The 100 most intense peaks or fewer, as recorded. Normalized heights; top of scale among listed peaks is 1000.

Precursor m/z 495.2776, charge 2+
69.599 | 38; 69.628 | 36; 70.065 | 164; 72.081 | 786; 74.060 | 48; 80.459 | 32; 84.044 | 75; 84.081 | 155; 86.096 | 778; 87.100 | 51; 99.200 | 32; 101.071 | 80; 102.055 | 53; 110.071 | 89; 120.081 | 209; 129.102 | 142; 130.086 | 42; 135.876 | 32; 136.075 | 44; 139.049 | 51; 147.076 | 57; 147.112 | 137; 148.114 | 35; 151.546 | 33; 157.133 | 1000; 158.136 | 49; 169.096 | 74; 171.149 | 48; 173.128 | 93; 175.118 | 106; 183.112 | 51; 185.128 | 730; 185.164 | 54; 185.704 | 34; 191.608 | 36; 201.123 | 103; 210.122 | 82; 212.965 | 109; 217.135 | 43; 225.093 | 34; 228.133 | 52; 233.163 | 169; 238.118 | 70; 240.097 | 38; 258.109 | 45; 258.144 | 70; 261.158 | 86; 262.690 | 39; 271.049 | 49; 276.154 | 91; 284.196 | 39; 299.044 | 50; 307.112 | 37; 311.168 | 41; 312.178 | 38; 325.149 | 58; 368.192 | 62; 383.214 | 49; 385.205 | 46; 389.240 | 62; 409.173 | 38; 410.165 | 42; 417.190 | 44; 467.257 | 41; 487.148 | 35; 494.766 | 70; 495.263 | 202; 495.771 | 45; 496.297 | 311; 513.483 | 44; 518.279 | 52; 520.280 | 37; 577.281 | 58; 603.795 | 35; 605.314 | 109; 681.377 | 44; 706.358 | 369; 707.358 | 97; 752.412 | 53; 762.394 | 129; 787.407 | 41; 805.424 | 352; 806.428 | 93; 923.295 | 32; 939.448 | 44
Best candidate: ALVTSELEK (99%)
Modifications: none | Chemical formula: C43H76N10O16 | Calculated monoisotopic mass: 988.5441 Da | Precursor mass error: -3.5 ppm | Bonds covered: 7 of 8 | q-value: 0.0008 | Termini: one end was not made by the enzyme | Residues whose order the peaks leave open: A1-L2
Ions assigned: 72.081 is Imm-V, 74.060 is Imm-T, 84.044 is Imm-E-H2O, 84.081 is Imm-K-NH3, 86.096 is Imm-L/I, 87.100 is Imm-L/I+i, 102.055 is Imm-E, 129.102 is y1-H2O, 130.086 is y1-NH3, 147.112 is y1, 148.114 is y1+i, 157.133 is a2, 158.136 is a2+i, 173.128 is int(VT-CO), 183.112 is int(VT-H2O), 185.128 is b2, 201.123 is int(VT), 258.144 is y2-H2O, 276.154 is y2, 284.196 is b3, 389.240 is y3, 518.279 is y4, 605.314 is y5, 706.358 is y6, 707.358 is y6+i, 787.407 is y7-H2O, 805.424 is y7, 806.428 is y7+i

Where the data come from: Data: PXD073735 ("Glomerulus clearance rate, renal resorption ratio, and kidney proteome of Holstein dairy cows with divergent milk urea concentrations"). Sampled organism(s): Bos taurus. Sample conditions: strain: German Holstein; material: kidney cortex and medulla; medium: total mixed ration, 15% crude protein. Digestion protease: trypsin. Spectrometer: Q Exactive HF.